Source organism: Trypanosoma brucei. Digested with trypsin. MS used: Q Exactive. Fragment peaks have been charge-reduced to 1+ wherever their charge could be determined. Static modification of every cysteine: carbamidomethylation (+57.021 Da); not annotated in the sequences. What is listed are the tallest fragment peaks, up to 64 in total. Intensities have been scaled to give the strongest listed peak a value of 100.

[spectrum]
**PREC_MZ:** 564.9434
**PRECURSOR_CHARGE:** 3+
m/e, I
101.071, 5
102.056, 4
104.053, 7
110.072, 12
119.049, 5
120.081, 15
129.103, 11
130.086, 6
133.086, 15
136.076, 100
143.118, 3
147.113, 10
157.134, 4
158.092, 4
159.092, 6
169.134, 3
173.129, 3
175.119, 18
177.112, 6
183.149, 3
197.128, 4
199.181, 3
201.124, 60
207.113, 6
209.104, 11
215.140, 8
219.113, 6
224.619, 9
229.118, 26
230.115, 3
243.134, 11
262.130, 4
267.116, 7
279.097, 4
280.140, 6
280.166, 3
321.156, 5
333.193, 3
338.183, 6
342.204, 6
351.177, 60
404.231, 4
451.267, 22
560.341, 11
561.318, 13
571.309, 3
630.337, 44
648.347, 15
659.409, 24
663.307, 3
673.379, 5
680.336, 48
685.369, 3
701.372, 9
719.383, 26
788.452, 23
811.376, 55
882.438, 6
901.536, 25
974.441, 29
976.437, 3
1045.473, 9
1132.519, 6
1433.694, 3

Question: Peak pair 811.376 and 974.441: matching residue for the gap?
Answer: Between the peaks lies a gap of 163.065, matching tyrosine (Y), for which the residue mass is 163.063.

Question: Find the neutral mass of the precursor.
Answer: Take the m/z, subtract 1.00728, multiply what remains by 3, and you get 1691.808 Da.

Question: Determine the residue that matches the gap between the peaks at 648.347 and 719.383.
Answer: The separation is 71.036, consistent with alanine (A) at residue mass 71.037.

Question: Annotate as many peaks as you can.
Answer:
m/z 136.076: Y immonium
m/z 201.124: internal-LS
m/z 351.177: b4+
m/z 811.376: y6+
m/z 680.336: y5+
m/z 630.337: b7-H2O+
m/z 974.441: y7+
m/z 719.383: b8+
m/z 229.118: internal-DL
m/z 451.267: y3+
m/z 175.119: y1+
m/z 648.347: b7+
m/z 561.318: b6+
m/z 110.072: H immonium
m/z 209.104: b2+
m/z 224.619: b5++
m/z 1045.473: y8+
m/z 701.372: b8-H2O+
m/z 104.053: M immonium
m/z 1132.519: y9+
m/z 338.183: y2+
m/z 280.140: b3+
m/z 321.156: y2-NH3+
m/z 262.130: b3-H2O+
m/z 158.092: y1-NH3+
m/z 663.307: y5-NH3+
m/z 173.129: internal-LS-CO

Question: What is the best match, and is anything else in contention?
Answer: HAAAPLSAYMNDLYR - secure, 99%

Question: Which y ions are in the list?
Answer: y1, y2, y3, y5, y6, y7, y8 and y9.

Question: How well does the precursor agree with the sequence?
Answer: The computed m/z is 564.9436; the error is therefore -0.4 ppm.